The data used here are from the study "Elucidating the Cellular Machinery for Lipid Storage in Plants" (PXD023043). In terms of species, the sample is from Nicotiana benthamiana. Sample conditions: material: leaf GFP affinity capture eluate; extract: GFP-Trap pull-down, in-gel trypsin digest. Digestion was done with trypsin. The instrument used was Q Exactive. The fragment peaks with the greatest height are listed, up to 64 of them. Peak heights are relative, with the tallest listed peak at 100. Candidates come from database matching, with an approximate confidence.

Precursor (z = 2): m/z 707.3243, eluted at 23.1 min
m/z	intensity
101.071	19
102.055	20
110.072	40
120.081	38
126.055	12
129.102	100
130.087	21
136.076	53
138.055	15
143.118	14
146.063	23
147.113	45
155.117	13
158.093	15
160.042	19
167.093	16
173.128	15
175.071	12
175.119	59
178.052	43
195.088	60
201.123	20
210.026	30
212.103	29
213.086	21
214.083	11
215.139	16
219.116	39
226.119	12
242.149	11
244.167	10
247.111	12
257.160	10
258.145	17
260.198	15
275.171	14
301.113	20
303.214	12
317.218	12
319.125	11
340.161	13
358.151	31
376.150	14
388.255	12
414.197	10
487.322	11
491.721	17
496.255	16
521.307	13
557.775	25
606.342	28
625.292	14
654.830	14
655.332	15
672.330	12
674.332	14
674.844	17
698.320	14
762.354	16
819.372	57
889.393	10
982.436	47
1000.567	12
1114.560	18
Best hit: SSGSLYGHESFSR - 99%
Mods: none
Theoretical neutral mass: 1412.6321 Da
Error: +1.4 ppm
Bonds covered: 8 of 12
Observed mass: 1412.634 Da
Residues whose order the peaks leave open: G3-S4, S10-S12
Ions assigned: 175.12 = y(1); 819.37 = y(7); 136.08 = immonium Y; 982.44 = y(8); 110.07 = immonium H; 120.08 = immonium F; 358.15 = int YGH; 102.06 = immonium E; 301.11 = b(4)-H2O; 491.72 = y(8)²⁺; 258.15 = int GSL; 762.35 = y(6); 496.26 = y(4); 158.09 = y(1)-NH3; 698.32 = precursor-H2O²⁺; 625.29 = y(5); 175.07 = b(2); 214.08 = b(3)-H2O; 319.13 = b(4); 414.20 = b(5)-H2O